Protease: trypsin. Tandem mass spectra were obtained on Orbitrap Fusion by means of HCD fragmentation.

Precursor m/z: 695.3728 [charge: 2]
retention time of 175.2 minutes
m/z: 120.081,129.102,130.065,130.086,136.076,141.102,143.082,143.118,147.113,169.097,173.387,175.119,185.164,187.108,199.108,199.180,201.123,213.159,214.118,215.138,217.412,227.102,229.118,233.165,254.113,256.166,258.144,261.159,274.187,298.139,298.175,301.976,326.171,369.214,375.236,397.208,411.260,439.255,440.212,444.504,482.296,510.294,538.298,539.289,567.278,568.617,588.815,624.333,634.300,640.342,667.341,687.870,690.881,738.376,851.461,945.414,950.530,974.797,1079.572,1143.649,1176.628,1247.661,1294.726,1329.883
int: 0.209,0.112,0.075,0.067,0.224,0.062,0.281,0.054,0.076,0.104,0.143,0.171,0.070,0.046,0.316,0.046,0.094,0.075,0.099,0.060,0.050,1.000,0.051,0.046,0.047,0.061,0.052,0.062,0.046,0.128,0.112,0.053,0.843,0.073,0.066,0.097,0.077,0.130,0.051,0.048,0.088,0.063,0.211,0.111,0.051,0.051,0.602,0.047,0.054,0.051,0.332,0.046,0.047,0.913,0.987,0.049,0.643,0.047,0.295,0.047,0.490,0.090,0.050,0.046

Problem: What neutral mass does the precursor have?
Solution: 1388.731 Da = 2 × (m/z − 1.00728).

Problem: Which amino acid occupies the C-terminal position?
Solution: Arginine, written R.

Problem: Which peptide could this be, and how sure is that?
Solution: (carb)-VAPEVIAEYTVR - high

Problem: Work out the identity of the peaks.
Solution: {"136.076": "imm(Y)", "141.102": "int(AP-CO)", "143.082": "b(1)", "169.097": "int(AP)", "175.119": "y(1)", "185.164": "int(VI-CO)", "199.108": "int(PE-CO)", "201.123": "int(TV)", "213.159": "int(VI)", "214.118": "b(2)", "227.102": "int(PE)", "229.118": "int(EV)", "274.187": "y(2)", "298.139": "int(APE)", "326.171": "int(PEV)", "375.236": "y(3)", "397.208": "int(APEV)", "439.255": "int(PEVI)", "440.212": "b(4)", "510.294": "int(PEVIA)", "538.298": "y(4)", "588.815": "y(10)++", "624.333": "y(11)++", "667.341": "y(5)", "738.376": "y(6)", "851.461": "y(7)", "950.530": "y(8)", "1079.572": "y(9)", "1176.628": "y(10)", "1247.661": "y(11)"}

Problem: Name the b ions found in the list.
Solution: b1, b2 and b4.

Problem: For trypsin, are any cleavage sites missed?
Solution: No.

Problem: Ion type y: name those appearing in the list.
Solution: y1, y2, y3, y4, y5, y6, y7, y8, y9, y10 and y11.